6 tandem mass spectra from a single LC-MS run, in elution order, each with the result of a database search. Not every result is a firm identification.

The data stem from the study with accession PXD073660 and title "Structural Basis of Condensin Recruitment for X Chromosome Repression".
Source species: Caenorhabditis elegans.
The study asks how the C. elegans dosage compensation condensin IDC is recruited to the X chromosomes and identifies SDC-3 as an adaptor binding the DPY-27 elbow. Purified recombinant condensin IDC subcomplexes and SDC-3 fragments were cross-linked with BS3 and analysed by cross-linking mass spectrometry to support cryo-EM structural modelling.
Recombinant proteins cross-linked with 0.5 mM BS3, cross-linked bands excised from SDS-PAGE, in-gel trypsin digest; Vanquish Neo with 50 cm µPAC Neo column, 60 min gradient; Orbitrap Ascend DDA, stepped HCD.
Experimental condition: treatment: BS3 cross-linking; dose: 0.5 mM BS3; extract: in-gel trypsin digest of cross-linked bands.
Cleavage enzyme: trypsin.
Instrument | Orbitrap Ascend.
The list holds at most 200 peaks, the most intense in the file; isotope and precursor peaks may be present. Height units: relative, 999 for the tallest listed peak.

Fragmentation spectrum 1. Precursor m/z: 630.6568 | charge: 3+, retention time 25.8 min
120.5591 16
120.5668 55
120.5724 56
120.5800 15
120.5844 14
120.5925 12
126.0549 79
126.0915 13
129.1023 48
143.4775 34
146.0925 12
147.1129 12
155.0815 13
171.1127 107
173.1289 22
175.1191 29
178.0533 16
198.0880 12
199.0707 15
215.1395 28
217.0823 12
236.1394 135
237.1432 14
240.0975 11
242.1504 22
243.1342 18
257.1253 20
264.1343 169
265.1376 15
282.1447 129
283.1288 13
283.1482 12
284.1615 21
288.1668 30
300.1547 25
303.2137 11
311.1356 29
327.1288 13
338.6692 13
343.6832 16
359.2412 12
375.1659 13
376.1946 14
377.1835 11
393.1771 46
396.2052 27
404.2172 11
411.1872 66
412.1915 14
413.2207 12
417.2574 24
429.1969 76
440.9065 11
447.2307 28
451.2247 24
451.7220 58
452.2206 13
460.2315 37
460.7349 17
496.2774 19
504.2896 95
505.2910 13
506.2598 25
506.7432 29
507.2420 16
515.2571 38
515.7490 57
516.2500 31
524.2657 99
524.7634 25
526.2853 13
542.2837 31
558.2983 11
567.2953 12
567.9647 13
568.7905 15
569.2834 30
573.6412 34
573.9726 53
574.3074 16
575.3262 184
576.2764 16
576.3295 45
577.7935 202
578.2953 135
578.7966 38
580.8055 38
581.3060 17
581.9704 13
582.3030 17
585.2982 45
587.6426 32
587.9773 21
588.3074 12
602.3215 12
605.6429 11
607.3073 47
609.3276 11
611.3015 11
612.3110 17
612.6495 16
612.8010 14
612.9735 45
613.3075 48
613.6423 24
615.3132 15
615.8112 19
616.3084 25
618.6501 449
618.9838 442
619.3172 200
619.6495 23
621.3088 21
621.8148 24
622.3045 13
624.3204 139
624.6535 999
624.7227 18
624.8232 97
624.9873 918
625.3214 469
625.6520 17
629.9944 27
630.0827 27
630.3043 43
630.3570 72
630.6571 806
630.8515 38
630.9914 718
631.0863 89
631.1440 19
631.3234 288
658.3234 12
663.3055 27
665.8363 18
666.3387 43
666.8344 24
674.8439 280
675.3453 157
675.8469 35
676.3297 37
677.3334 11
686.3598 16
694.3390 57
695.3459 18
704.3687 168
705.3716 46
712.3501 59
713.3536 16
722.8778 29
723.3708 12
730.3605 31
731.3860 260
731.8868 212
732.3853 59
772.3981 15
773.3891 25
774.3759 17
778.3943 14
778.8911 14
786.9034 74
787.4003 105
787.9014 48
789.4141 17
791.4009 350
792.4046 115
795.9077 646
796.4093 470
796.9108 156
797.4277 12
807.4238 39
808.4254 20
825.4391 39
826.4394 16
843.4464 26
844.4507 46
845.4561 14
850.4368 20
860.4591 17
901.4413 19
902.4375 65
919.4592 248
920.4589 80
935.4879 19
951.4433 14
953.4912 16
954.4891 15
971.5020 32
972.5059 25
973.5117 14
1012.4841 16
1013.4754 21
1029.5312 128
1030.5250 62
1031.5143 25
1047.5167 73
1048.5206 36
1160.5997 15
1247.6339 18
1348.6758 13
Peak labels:
* 129.1023 = y1-H2O
* 147.1129 = y1
* 199.0707 = int SE-H2O
* 215.1395 = int LT
* 217.0823 = int SE
* 242.1504 = int LQ
* 243.1342 = int EL
* 257.1253 = int QQ
* 282.1447 = b2-H2O
* 283.1288 = b2-NH3
* 283.1482 = b2-H2O iso1
* 288.1668 = y5²⁺
* 300.1547 = b2
* 303.2137 = y2
* 343.6832 = y6-H2O²⁺
* 396.2052 = y7²⁺
* 411.1872 = b3-H2O
* 412.1915 = b3-H2O iso1
* 413.2207 = b7-H2O²⁺
* 417.2574 = y3
* 429.1969 = b3
* 451.2247 = y8-H2O²⁺
* 451.7220 = y8-NH3²⁺
* 452.2206 = y8-NH3²⁺ iso1
* 460.2315 = y8²⁺
* 460.7349 = y8²⁺ iso1
* 504.2896 = y4
* 505.2910 = y4 iso1
* 515.2571 = y9-H2O²⁺
* 515.7490 = y9-NH3²⁺
* 516.2500 = y9-NH3²⁺ iso1
* 524.2657 = y9²⁺
* 524.7634 = y9²⁺ iso1
* 542.2837 = b4
* 558.2983 = y5-NH3
* 573.6412 = y15³⁺
* 573.9726 = y15³⁺ iso1
* 574.3074 = y15³⁺ iso2
* 575.3262 = y5
* 576.3295 = y5 iso1
* 580.8055 = y10²⁺
* 581.3060 = y10²⁺ iso1
* 615.3132 = y11-H2O²⁺
* 615.8112 = y11-NH3²⁺
* 616.3084 = y11-NH3²⁺ iso1
* 624.3204 = y11²⁺
* 624.6535 = p-H2O³⁺
* 624.8232 = y11²⁺ iso1
* 624.9873 = p-H2O³⁺ iso1
* 625.3214 = p-H2O³⁺ iso2
* 625.6520 = p-H2O³⁺ iso3
* 630.6571 = p³⁺
* 630.9914 = p³⁺ iso1
* 631.3234 = p³⁺ iso2
* 658.3234 = b11²⁺
* 665.8363 = y12-H2O²⁺
* 674.8439 = y12²⁺
* 675.3453 = y12²⁺ iso1
* 675.8469 = y12²⁺ iso2
* 686.3598 = y6-H2O
* 704.3687 = y6
* 705.3716 = y6 iso1
* 712.3501 = b6-H2O
* 713.3536 = b6-H2O iso1
* 722.8778 = y13-NH3²⁺
* 730.3605 = b6
* 731.3860 = y13²⁺
* 731.8868 = y13²⁺ iso1
* 732.3853 = y13²⁺ iso2
* 773.3891 = y7-H2O
* 774.3759 = y7-NH3
* 786.9034 = y14-H2O²⁺
* 787.4003 = y14-NH3²⁺
* 787.9014 = y14-NH3²⁺ iso1
* 791.4009 = y7
* 792.4046 = y7 iso1
* 795.9077 = y14²⁺
* 796.4093 = y14²⁺ iso1
* 796.9108 = y14²⁺ iso2
* 825.4391 = b7-H2O
* 826.4394 = b7-H2O iso1
* 843.4464 = b7
* 901.4413 = y8-H2O
* 902.4375 = y8-NH3
* 919.4592 = y8
* 920.4589 = y8 iso1
* 953.4912 = b8-H2O
* 954.4891 = b8-H2O iso1
* 971.5020 = b8
* 972.5059 = b8 iso1
* 973.5117 = b8 iso2
* 1047.5167 = y9
* 1048.5206 = y9 iso1
* 1160.5997 = y10
* 1247.6339 = y11
* 1348.6758 = y12
Top candidate: [Acetyl]-EKELTSLQQSEASNRK
Confidence in the match: more likely than not, 80%
Alternative assignments: EK[Acetyl]ELTSLQQSEASNRK - less likely, 5%; other - less likely, 15%
Positional isomers that this scan does not fully resolve.
Organism: Caenorhabditis elegans
Measured neutral mass: 1888.949 Da

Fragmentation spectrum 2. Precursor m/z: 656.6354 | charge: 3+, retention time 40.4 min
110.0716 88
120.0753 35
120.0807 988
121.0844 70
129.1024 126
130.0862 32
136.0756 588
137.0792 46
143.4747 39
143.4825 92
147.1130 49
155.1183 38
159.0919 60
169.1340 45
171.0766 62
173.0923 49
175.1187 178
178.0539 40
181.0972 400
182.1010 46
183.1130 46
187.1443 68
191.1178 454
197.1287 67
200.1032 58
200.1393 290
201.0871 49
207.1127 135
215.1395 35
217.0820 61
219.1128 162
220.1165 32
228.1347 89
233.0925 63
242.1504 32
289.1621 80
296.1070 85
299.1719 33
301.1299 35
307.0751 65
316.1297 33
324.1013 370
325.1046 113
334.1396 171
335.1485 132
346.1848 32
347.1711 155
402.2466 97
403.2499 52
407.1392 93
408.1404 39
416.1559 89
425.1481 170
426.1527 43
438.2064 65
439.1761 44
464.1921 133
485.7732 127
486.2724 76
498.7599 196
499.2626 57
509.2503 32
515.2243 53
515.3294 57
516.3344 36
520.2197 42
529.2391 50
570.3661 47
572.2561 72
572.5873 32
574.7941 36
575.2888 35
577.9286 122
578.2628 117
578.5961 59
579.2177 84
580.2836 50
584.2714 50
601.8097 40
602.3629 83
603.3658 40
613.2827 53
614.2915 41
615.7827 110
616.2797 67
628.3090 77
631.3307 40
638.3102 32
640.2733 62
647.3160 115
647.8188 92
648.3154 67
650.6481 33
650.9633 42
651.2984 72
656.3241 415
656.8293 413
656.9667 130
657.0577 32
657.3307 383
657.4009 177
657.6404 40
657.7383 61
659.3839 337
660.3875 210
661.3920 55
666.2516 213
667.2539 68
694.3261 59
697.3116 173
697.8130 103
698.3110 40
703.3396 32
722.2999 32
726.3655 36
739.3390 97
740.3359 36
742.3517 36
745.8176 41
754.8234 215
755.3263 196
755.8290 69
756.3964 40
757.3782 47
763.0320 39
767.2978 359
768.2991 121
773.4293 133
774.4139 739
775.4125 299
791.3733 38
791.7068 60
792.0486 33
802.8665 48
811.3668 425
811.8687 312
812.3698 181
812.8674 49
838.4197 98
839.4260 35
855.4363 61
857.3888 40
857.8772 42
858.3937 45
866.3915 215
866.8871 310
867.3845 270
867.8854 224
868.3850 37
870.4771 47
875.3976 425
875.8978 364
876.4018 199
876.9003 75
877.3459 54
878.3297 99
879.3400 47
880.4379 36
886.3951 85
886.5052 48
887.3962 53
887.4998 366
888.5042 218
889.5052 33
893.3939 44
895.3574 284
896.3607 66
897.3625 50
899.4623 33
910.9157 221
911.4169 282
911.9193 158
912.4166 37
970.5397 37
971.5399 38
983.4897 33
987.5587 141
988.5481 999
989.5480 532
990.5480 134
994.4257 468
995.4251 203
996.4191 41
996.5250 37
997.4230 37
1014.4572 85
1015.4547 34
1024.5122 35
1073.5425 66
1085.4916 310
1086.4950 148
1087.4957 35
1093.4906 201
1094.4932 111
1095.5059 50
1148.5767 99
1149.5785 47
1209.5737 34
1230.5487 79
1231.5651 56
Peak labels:
* 110.0716 = H immonium
* 120.0807 = F immonium
* 121.0844 = F immonium iso1
* 136.0756 = Y immonium
* 137.0792 = Y immonium iso1
* 175.1187 = y1
* 191.1178 = a2
* 200.1032 = int AQ
* 200.1393 = int VQ-CO
* 219.1128 = b2
* 220.1165 = b2 iso1
* 228.1347 = int VQ
* 242.1504 = int QL
* 301.1299 = int YH
* 335.1485 = y2
* 347.1711 = b3
* 416.1559 = int DYH
* 438.2064 = b7²⁺
* 439.1761 = y7-H2O²⁺
* 464.1921 = y3
* 499.2626 = int YHVV
* 515.2243 = int DYHV
* 529.2391 = int LDYH
* 579.2177 = y4
* 615.7827 = y10²⁺
* 616.2797 = y10²⁺ iso1
* 650.9633 = p-NH3³⁺
* 651.2984 = p-NH3³⁺ iso1
* 666.2516 = y5
* 667.2539 = y5 iso1
* 697.3116 = y11²⁺
* 697.8130 = y11²⁺ iso1
* 698.3110 = y11²⁺ iso2
* 745.8176 = y12-H2O²⁺
* 754.8234 = y12²⁺
* 755.3263 = y12²⁺ iso1
* 755.8290 = y12²⁺ iso2
* 767.2978 = y6
* 768.2991 = y6 iso1
* 811.3668 = y13²⁺
* 811.8687 = y13²⁺ iso1
* 812.3698 = y13²⁺ iso2
* 812.8674 = y13²⁺ iso3
* 857.3888 = b7-H2O
* 866.3915 = y14-H2O²⁺
* 866.8871 = y14-NH3²⁺
* 867.3845 = y14-NH3²⁺ iso1
* 867.8854 = y14-NH3²⁺ iso2
* 868.3850 = y14-NH3²⁺ iso3
* 875.3976 = b7
* 876.4018 = b7 iso1
* 877.3459 = y7-H2O
* 878.3297 = y7-NH3
* 879.3400 = y7-NH3 iso1
* 895.3574 = y7
* 896.3607 = y7 iso1
* 897.3625 = y7 iso2
* 910.9157 = y15²⁺
* 911.4169 = y15²⁺ iso1
* 911.9193 = y15²⁺ iso2
* 912.4166 = y15²⁺ iso3
* 994.4257 = y8
* 995.4251 = y8 iso1
* 1073.5425 = b9
* 1093.4906 = y9
* 1094.4932 = y9 iso1
* 1095.5059 = y9 iso2
* 1230.5487 = y10
Top candidate: FAQLDYHVVQTSDEC[Carbamidomethyl]R
Confidence in the match: almost certain, 99%
Calculated mass: 1966.8843 Da
Organism: Caenorhabditis elegans
Measured neutral mass: 1966.884 Da
Termini: one end was not made by the enzyme

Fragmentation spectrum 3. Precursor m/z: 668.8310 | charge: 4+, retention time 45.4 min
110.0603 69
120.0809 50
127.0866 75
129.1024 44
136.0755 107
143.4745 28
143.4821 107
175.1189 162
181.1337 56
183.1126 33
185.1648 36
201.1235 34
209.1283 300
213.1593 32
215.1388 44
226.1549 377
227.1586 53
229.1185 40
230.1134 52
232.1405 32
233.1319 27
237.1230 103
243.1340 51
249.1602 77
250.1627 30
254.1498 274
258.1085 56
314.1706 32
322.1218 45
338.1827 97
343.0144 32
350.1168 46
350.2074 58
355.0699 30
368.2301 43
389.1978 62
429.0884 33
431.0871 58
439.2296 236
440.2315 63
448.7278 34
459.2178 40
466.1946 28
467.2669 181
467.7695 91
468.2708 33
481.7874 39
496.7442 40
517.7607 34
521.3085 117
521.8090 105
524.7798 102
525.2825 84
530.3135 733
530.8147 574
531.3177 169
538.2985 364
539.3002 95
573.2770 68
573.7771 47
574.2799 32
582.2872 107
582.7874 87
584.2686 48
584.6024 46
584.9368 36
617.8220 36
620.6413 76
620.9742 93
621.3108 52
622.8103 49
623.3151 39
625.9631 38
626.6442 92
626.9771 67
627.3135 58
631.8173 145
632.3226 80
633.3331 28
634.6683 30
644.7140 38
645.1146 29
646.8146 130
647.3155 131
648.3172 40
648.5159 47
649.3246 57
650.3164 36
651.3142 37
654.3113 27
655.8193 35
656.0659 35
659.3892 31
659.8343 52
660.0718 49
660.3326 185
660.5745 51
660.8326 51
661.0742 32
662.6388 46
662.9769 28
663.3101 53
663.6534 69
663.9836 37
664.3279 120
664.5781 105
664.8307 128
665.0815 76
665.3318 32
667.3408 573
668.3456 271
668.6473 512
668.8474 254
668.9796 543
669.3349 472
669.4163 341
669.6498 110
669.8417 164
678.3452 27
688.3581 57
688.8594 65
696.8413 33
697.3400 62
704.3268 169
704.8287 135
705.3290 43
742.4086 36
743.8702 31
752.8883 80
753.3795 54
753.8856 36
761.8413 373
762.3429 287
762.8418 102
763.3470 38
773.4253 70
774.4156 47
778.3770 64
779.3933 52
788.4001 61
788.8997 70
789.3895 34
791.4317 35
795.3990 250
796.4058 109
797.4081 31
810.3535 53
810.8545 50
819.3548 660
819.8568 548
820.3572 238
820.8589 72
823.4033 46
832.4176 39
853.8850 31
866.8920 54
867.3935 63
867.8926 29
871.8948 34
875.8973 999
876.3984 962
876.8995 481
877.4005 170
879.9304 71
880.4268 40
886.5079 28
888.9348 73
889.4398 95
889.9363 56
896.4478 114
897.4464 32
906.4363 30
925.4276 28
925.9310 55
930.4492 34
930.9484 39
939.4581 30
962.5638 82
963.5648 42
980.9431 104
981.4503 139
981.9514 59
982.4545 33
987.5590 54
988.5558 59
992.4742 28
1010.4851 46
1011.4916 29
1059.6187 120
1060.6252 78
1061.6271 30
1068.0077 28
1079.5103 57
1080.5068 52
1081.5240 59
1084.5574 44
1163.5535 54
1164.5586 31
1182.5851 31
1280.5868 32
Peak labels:
* 136.0755 = Y immonium
* 175.1189 = y1
* 314.1706 = int IEA
* 338.1827 = y2
* 368.2301 = b3-H2O
* 389.1978 = y6-H2O²⁺
* 439.2296 = y3
* 440.2315 = y3 iso1
* 448.7278 = y7²⁺
* 496.7442 = y8-H2O²⁺
* 517.7607 = b8²⁺
* 538.2985 = y4
* 539.3002 = y4 iso1
* 573.2770 = b9-H2O²⁺
* 573.7771 = b9-H2O²⁺ iso1
* 574.2799 = b9-H2O²⁺ iso2
* 582.2872 = b9²⁺
* 582.7874 = b9²⁺ iso1
* 622.8103 = b10-H2O²⁺
* 623.3151 = b10-H2O²⁺ iso1
* 626.6442 = b16³⁺
* 626.9771 = b16³⁺ iso1
* 627.3135 = b16³⁺ iso2
* 631.8173 = b10²⁺
* 632.3226 = b10²⁺ iso1
* 649.3246 = y5-H2O
* 650.3164 = y5-NH3
* 660.3326 = b5-H2O
* 664.3279 = p-H2O⁴⁺
* 664.5781 = p-NH3⁴⁺
* 664.8307 = p-NH3⁴⁺ iso1
* 665.0815 = p-NH3⁴⁺ iso2
* 665.3318 = p-NH3⁴⁺ iso3
* 678.3452 = b5
* 688.3581 = b11²⁺
* 688.8594 = b11²⁺ iso1
* 696.8413 = y12-H2O²⁺
* 697.3400 = y12-NH3²⁺
* 743.8702 = b12-H2O²⁺
* 773.4253 = b6-H2O
* 778.3770 = y6-NH3
* 779.3933 = b13-H2O²⁺
* 788.4001 = b13²⁺
* 788.8997 = b13²⁺ iso1
* 791.4317 = b6
* 795.3990 = y6
* 796.4058 = y6 iso1
* 797.4081 = y6 iso2
* 823.4033 = b14-NH3²⁺
* 879.9304 = b15-H2O²⁺
* 880.4268 = b15-H2O²⁺ iso1
* 888.9348 = b15²⁺
* 889.4398 = b15²⁺ iso1
* 889.9363 = b15²⁺ iso2
* 896.4478 = y7
* 897.4464 = y7 iso1
* 930.4492 = b16-H2O²⁺
* 930.9484 = b16-H2O²⁺ iso1
* 939.4581 = b16²⁺
* 992.4742 = y8-H2O
* 1010.4851 = y8
* 1011.4916 = y8 iso1
* 1068.0077 = b18²⁺
* 1079.5103 = y9-H2O
* 1080.5068 = y9-H2O iso1
* 1163.5535 = b9
* 1164.5586 = b9 iso1
* 1280.5868 = y11-NH3
Top candidate: [Acetyl]-SKKYELDQEVIEASNTQEVTYR
Confidence in the match: more likely than not, 80%
Alternative assignments: other - less likely, 20%
Measured neutral mass: 2671.295 Da

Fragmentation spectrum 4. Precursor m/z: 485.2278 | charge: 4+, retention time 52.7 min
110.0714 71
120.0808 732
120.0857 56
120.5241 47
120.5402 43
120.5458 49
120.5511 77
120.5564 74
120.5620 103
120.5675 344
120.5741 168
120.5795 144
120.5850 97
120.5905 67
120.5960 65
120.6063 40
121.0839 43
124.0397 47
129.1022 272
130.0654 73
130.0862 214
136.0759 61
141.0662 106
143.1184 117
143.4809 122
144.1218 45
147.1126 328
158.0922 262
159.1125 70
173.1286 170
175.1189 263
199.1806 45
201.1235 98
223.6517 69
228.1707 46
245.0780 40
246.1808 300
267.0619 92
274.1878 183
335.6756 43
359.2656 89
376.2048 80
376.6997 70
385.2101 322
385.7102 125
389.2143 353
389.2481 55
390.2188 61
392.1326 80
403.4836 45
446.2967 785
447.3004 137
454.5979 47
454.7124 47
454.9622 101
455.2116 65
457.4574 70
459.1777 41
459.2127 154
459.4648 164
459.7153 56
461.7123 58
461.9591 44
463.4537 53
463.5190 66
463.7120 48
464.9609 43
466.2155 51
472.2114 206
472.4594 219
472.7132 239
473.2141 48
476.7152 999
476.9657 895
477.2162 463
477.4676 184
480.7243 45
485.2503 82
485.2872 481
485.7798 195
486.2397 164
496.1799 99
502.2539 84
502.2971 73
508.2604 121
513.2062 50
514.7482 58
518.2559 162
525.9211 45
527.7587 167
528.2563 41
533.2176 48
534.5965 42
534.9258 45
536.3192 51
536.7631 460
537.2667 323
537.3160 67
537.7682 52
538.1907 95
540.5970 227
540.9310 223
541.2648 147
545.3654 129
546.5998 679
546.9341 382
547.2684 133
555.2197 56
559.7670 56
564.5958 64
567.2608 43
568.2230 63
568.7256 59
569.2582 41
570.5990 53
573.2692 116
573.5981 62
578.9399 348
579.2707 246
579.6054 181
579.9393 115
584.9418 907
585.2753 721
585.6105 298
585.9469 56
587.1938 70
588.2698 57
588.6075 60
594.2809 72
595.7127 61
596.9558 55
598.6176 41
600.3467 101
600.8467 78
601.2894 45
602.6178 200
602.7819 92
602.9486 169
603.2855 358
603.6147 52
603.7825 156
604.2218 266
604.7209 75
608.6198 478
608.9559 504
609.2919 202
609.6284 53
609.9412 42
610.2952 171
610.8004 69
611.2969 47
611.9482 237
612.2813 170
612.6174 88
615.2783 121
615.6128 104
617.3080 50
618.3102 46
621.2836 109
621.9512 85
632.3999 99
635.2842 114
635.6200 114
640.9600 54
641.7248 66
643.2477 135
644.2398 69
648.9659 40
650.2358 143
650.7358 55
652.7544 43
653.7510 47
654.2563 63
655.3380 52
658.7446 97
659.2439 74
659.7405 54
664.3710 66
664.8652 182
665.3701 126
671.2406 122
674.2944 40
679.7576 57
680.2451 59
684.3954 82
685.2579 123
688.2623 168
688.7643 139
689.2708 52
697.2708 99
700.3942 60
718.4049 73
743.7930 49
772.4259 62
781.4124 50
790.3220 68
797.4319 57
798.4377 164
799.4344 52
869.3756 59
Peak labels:
* 120.0808 = F immonium
* 129.1022 = y1-H2O
* 130.0862 = y1-NH3
* 147.1126 = y1
* 158.0922 = a2
* 223.6517 = y4²⁺
* 228.1707 = y2-H2O
* 246.1808 = y2
* 359.2656 = y3
* 446.2967 = y4
* 447.3004 = y4 iso1
* 480.7243 = p-H2O⁴⁺
* 508.2604 = y13³⁺
* 527.7587 = y10-H2O²⁺
* 528.2563 = y10-H2O²⁺ iso1
* 536.7631 = y10²⁺
* 537.2667 = y10²⁺ iso1
* 537.7682 = y10²⁺ iso2
* 545.3654 = y5
* 546.5998 = y14³⁺
* 546.9341 = y14³⁺ iso1
* 547.2684 = y14³⁺ iso2
* 555.2197 = b5-NH3
* 584.9418 = y15³⁺
* 585.2753 = y15³⁺ iso1
* 585.6105 = y15³⁺ iso2
* 585.9469 = y15³⁺ iso3
* 595.7127 = b10-NH3²⁺
* 601.2894 = y11-H2O²⁺
* 604.2218 = b10²⁺
* 604.7209 = b10²⁺ iso1
* 608.6198 = y16³⁺
* 608.9559 = y16³⁺ iso1
* 609.2919 = y16³⁺ iso2
* 609.6284 = y16³⁺ iso3
* 632.3999 = y6
* 653.7510 = b11²⁺
* 654.2563 = b11²⁺ iso1
* 688.2623 = b12-H2O²⁺
* 688.7643 = b12-H2O²⁺ iso1
* 689.2708 = b12-H2O²⁺ iso2
* 697.2708 = b12²⁺
* 790.3220 = b14²⁺
Top candidate: NADDRFFTSDVSVSLVK + a calcium ion in place of two protons (+37.947 Da) (site open)
Confidence in the match: highly likely, 90%
Organism: Caenorhabditis elegans
Measured neutral mass: 1936.882 Da

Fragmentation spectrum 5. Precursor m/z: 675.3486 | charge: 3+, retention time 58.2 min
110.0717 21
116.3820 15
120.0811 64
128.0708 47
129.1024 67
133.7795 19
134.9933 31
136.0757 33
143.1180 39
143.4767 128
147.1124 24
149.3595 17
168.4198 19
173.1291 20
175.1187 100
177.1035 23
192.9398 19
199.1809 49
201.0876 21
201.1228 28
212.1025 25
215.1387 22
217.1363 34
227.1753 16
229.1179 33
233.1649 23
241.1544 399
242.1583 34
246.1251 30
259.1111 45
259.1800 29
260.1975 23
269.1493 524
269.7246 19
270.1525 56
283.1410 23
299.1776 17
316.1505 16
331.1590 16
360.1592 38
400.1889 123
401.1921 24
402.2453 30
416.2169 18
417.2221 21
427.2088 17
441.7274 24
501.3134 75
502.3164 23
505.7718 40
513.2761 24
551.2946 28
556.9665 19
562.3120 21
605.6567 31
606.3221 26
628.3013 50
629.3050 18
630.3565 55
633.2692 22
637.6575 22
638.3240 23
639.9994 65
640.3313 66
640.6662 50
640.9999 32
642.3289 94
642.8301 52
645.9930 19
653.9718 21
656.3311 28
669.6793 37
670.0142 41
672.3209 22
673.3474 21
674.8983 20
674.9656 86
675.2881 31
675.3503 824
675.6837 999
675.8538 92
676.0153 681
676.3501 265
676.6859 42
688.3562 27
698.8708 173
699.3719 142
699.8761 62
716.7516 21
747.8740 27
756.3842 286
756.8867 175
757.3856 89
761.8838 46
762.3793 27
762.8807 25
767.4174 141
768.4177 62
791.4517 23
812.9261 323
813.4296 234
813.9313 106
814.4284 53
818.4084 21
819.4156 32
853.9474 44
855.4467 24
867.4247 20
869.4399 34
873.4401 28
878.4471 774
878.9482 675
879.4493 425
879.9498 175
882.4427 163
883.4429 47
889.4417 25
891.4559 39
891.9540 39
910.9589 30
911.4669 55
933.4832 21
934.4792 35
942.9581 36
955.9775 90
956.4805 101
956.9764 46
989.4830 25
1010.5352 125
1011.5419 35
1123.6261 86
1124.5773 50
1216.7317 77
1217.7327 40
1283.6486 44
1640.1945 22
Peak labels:
* 110.0717 = H immonium
* 175.1187 = y1
* 201.1228 = int LD-CO
* 229.1179 = int LD
* 241.1544 = a2
* 242.1583 = a2 iso1
* 269.1493 = b2
* 270.1525 = b2 iso1
* 360.1592 = int MLD
* 400.1889 = b3
* 401.1921 = b3 iso1
* 402.2453 = y3
* 441.7274 = y7²⁺
* 501.3134 = y4
* 502.3164 = y4 iso1
* 505.7718 = y8²⁺
* 513.2761 = b4
* 562.3120 = y9²⁺
* 628.3013 = b5
* 629.3050 = b5 iso1
* 630.3565 = y5
* 642.3289 = y10²⁺
* 642.8301 = y10²⁺ iso1
* 675.3503 = p³⁺
* 675.6837 = p³⁺ iso1
* 676.0153 = p³⁺ iso2
* 676.3501 = p³⁺ iso3
* 698.8708 = y11²⁺
* 699.3719 = y11²⁺ iso1
* 699.8761 = y11²⁺ iso2
* 747.8740 = y12-NH3²⁺
* 756.3842 = y12²⁺
* 756.8867 = y12²⁺ iso1
* 757.3856 = y12²⁺ iso2
* 767.4174 = y6
* 768.4177 = y6 iso1
* 812.9261 = y13²⁺
* 813.4296 = y13²⁺ iso1
* 813.9313 = y13²⁺ iso2
* 814.4284 = y13²⁺ iso3
* 869.4399 = y14-H2O²⁺
* 878.4471 = y14²⁺
* 878.9482 = y14²⁺ iso1
* 879.4493 = y14²⁺ iso2
* 879.9498 = y14²⁺ iso3
* 882.4427 = y7
* 883.4429 = y7 iso1
* 1010.5352 = y8
* 1011.5419 = y8 iso1
* 1123.6261 = y9
* 1124.5773 = b9-H2O
* 1283.6486 = y10
Top candidate: [Delta:H(2)C(2)]-IEMLDLC[Carbamidomethyl]LKDHEVNIR
Confidence in the match: more likely than not, 75%
Alternative assignments: other - less likely, 25%
Measured neutral mass: 2023.024 Da

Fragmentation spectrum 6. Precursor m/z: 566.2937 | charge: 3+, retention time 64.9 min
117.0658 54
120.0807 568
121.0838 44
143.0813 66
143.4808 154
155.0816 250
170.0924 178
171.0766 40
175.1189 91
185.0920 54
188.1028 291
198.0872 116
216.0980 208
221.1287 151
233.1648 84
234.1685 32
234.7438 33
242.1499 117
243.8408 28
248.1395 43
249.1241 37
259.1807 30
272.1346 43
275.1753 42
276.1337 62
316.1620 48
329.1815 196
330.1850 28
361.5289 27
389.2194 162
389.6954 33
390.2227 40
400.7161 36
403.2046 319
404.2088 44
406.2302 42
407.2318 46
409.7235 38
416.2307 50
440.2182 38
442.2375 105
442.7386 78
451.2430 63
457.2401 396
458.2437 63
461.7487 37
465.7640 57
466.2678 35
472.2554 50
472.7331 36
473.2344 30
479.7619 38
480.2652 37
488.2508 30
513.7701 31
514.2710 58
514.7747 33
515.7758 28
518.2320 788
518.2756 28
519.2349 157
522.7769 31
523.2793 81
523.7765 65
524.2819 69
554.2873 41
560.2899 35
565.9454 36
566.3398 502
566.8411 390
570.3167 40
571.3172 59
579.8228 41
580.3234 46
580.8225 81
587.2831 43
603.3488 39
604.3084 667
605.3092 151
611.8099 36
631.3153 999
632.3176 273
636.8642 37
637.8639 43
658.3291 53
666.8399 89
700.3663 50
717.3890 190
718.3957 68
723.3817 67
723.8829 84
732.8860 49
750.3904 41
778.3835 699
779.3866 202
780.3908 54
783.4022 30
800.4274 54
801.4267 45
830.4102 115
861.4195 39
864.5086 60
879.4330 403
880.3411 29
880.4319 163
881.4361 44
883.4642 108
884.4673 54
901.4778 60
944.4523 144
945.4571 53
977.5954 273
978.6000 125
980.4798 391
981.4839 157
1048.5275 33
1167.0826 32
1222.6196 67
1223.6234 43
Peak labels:
* 117.0658 = a1
* 120.0807 = F immonium
* 121.0838 = F immonium iso1
* 175.1189 = y1
* 188.1028 = a2
* 198.0872 = b2-H2O
* 216.0980 = b2
* 221.1287 = int TF-CO
* 242.1499 = int IQ
* 248.1395 = int QF-CO
* 249.1241 = int TF
* 272.1346 = y2-NH3
* 276.1337 = int QF
* 316.1620 = y5²⁺
* 329.1815 = b3
* 330.1850 = b3 iso1
* 389.2194 = int IQF
* 389.6954 = y6²⁺
* 390.2227 = int IQF iso1
* 403.2046 = y3
* 404.2088 = y3 iso1
* 440.2182 = y7²⁺
* 457.2401 = b4
* 458.2437 = b4 iso1
* 518.2320 = y4
* 518.2756 = y13³⁺
* 519.2349 = y4 iso1
* 560.2899 = p-H2O³⁺
* 587.2831 = b5-NH3
* 604.3084 = b5
* 605.3092 = b5 iso1
* 611.8099 = y10-H2O²⁺
* 631.3153 = y5
* 632.3176 = y5 iso1
* 700.3663 = b6-NH3
* 717.3890 = b6
* 718.3957 = b6 iso1
* 778.3835 = y6
* 779.3866 = y6 iso1
* 780.3908 = y6 iso2
* 800.4274 = b7-H2O
* 801.4267 = b7-H2O iso1
* 861.4195 = y7-H2O
* 879.4330 = y7
* 880.4319 = y7 iso1
* 881.4361 = y7 iso2
* 901.4778 = b8-H2O
* 980.4798 = y8
* 981.4839 = y8 iso1
* 1222.6196 = y10-H2O
* 1223.6234 = y10-H2O iso1
Top candidate: [Carbamidomethyl]-SAIQFLTTFLDNNR
Confidence in the match: more likely than not, 75%
Alternative assignments: other - less likely, 25%
Measured neutral mass: 1695.859 Da